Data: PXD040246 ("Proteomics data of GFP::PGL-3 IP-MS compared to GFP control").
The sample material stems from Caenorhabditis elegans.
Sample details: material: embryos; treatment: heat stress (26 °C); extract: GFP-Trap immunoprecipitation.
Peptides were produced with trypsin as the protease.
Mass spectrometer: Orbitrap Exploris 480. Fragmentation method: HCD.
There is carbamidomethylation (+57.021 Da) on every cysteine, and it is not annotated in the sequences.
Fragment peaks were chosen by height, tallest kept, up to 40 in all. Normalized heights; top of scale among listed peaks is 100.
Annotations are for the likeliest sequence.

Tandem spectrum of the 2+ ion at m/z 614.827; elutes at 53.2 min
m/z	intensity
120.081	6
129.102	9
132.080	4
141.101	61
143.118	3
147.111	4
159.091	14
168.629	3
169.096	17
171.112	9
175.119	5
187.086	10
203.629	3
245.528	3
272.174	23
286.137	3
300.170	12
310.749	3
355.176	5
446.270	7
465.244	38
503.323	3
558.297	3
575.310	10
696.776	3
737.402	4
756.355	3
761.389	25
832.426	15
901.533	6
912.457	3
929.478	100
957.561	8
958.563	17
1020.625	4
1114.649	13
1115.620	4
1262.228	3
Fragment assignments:
ion	m/z
int PA-CO	141.10
imm W	159.09
int PA	169.10
y1	175.12
a2	272.17
b2	300.17
int WPA	355.18
y4	446.27
y8 2+	465.24
y5	575.31
y6	761.39
y7	832.43
y8-NH3	912.46
y8	929.48
Ranking:
* IWPAWEALSR (99%)
PTMs: none | Elemental formula: C59H85N15O14 | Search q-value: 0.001 | Species: Caenorhabditis elegans | Neutral mass: 1227.639 Da | Residues whose order the peaks leave open: I1-W2, A7-S9